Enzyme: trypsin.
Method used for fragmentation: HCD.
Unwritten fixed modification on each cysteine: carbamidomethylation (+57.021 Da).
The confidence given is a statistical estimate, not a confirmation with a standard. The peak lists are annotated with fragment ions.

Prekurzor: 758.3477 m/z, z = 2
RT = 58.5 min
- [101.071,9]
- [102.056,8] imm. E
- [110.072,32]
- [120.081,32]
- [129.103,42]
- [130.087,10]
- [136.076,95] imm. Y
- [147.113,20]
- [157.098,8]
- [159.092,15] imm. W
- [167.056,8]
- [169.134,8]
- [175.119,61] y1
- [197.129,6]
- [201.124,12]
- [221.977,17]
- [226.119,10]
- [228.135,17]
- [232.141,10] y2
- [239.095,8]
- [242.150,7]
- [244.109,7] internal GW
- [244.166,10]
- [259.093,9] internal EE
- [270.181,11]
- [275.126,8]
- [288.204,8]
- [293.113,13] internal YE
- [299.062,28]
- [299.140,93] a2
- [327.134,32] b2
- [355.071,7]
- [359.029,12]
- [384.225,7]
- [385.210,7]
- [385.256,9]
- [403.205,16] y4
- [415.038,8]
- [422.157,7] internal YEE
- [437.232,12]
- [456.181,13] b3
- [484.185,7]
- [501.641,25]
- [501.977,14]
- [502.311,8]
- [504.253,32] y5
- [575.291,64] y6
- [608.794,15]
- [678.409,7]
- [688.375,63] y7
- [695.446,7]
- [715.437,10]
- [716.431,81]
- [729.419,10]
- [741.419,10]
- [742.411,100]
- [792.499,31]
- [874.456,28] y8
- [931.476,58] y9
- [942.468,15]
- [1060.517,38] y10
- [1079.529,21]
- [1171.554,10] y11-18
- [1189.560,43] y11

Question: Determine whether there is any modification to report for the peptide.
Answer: Nope.

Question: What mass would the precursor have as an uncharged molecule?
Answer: The calculation (m/z − 1.00728) × 2 returns 1514.681 Da.

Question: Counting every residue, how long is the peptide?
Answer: Its length is 13 residues.

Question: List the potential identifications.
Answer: YYEEGWLATGNGR
ID confidence: 99%

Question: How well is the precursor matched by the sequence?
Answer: Taking 758.3468 as the calculated m/z, the error equals +1.2 ppm.

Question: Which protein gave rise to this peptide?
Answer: Tubby-related protein 4 (TULP4, Q9NRJ4), residues 40 to 52.

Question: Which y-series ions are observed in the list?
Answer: y1, y2, y4, y5, y6, y7, y8, y9, y10 and y11.